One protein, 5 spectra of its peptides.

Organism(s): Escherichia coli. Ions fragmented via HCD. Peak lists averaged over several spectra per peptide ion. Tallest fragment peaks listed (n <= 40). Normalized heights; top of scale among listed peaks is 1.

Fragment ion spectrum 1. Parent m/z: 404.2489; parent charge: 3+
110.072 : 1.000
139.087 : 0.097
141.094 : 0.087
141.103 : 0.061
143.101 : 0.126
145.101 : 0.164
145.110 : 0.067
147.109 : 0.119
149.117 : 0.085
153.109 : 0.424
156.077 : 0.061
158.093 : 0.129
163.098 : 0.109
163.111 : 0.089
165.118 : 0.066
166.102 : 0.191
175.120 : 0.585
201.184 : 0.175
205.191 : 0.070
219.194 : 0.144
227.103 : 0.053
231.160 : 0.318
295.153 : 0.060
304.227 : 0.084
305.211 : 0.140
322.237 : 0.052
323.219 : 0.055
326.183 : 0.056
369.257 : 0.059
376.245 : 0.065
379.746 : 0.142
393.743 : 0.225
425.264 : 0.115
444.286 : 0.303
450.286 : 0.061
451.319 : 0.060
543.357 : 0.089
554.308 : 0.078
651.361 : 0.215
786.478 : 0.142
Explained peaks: 175.120 -> y1 | 425.264 -> y3 | 554.308 -> y4 | 651.361 -> y5 | 326.183 -> y5++ | 231.160 -> b1++ | 786.478 -> b4 | 393.743 -> b4++ | 450.286 -> b5++ | 158.093 -> y1-NH3 | 295.153 -> y2-NH3 | 543.357 -> b2-NH3 | 227.103 -> internal-PE | 110.072 -> Imm-H | 305.211 -> whole tag
Candidate peptides:
1. [iTRAQ8plex]-RVPELHR (0.99)

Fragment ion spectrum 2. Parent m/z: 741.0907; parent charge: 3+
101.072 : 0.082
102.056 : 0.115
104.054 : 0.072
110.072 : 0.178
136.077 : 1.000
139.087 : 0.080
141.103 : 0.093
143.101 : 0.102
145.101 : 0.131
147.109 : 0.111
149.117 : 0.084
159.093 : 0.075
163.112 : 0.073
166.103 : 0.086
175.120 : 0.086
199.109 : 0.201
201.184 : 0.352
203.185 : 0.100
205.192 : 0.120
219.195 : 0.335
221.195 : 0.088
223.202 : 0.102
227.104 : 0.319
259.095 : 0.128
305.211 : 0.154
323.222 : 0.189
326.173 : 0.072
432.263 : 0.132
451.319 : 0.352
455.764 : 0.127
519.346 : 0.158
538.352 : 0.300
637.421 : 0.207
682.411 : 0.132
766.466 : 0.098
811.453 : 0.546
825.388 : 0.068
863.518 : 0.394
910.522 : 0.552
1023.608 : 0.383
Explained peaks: 451.319 -> y1 | 538.352 -> y2 | 637.421 -> y3 | 766.466 -> y4 | 863.518 -> y5 | 432.263 -> y5++ | 519.346 -> b2 | 682.411 -> b3 | 811.453 -> b4 | 910.522 -> b5 | 1023.608 -> b6 | 199.109 -> internal-TP | 227.104 -> internal-PE | 326.173 -> internal-PEV | 102.056 -> Imm-E | 136.077 -> Imm-Y | 305.211 -> whole tag
Candidate peptides:
1. [iTRAQ8plex]-TLYEVLYATPEVSK[iTRAQ8plex] (0.99)

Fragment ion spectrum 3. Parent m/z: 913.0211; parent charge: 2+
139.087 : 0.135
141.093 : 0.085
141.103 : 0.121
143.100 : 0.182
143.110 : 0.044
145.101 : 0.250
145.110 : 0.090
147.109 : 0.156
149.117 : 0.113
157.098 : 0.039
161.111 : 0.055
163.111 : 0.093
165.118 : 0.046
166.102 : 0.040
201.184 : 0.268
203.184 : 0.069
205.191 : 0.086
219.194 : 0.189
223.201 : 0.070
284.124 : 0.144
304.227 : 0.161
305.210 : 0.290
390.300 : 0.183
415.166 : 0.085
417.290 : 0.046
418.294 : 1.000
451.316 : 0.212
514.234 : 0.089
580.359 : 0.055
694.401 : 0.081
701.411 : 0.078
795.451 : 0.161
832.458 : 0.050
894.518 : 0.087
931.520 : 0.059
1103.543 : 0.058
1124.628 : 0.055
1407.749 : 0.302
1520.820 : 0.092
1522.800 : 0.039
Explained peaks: 451.316 -> y1 | 580.359 -> y2 | 694.401 -> y3 | 795.451 -> y4 | 894.518 -> y5 | 1124.628 -> y7 | 1407.749 -> y10 | 418.294 -> b1 | 701.411 -> b4 | 832.458 -> b5 | 931.520 -> b6 | 390.300 -> a1 | 284.124 -> internal-PAD | 415.166 -> internal-PADM | 514.234 -> internal-PADMV | 305.210 -> whole tag
Candidate peptides:
1. [iTRAQ8plex]-LPADMVVTNEK[iTRAQ8plex] (0.99)

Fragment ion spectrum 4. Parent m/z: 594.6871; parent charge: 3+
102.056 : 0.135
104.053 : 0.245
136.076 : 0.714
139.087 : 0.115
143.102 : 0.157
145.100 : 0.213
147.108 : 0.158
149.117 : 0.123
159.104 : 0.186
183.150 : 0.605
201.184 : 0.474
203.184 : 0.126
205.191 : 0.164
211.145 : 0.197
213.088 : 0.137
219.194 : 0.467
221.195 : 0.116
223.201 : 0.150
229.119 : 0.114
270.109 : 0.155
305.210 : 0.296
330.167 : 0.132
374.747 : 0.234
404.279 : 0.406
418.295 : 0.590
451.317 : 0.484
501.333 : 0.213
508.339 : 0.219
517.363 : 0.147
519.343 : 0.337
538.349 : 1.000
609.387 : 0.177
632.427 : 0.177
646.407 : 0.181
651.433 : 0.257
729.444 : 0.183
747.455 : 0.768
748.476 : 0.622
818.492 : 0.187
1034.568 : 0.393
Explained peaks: 451.317 -> y1 | 538.349 -> y2 | 651.433 -> y3 | 374.747 -> y4++ | 418.295 -> b1 | 519.343 -> b2 | 632.427 -> b3 | 747.455 -> b4 | 818.492 -> b5 | 1034.568 -> b7 | 501.333 -> b2-H2O | 729.444 -> b4-H2O | 183.150 -> internal-PL-CO | 211.145 -> internal-PL | 213.088 -> internal-DP | 229.119 -> internal-LD | 330.167 -> internal-TLD | 305.210 -> whole tag
Candidate peptides:
1. [iTRAQ8plex]-LTLDATDPLSK[iTRAQ8plex] (0.99)

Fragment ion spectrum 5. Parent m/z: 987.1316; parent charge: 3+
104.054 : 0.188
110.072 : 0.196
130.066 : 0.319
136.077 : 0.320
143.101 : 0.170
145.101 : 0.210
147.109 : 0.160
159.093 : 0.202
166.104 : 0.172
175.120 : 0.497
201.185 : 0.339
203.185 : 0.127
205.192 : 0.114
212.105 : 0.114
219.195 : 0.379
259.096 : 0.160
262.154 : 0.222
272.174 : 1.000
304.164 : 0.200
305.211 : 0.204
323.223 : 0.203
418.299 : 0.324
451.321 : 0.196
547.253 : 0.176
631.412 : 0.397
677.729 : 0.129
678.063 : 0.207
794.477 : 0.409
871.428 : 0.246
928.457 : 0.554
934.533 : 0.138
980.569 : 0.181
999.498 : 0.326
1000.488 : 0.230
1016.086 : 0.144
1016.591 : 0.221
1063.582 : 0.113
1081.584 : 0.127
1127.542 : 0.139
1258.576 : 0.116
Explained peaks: 175.120 -> y1 | 304.164 -> y2 | 547.253 -> y4 | 871.428 -> y7 | 928.457 -> y8 | 999.498 -> y9 | 1127.542 -> y10 | 1258.576 -> y11 | 418.299 -> b1 | 631.412 -> b3 | 794.477 -> b4 | 980.569 -> b5 | 1081.584 -> b6 | 1063.582 -> b6-H2O | 212.105 -> internal-PN | 259.096 -> internal-EE | 104.054 -> Imm-M | 136.077 -> Imm-Y | 159.093 -> Imm-W | 305.211 -> whole tag | 1000.488 -> y9 isotope
Candidate peptides:
1. [iTRAQ8plex]-LNVYWTMC[Carbamidomethyl]TNNMQAGPNINEER (0.99)

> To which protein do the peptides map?
Periplasmic nitrate reductase (napA, P33937).

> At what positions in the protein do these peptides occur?
LPADMVVTNEK (427-437), LNVYWTMCTNNMQAGPNINEER (473-494), TLYEVLYATPEVSK (590-603), RVPELHR (733-739), LTLDATDPLSK (804-814).

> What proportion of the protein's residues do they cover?
Coverage = 65/828 residues = 8%.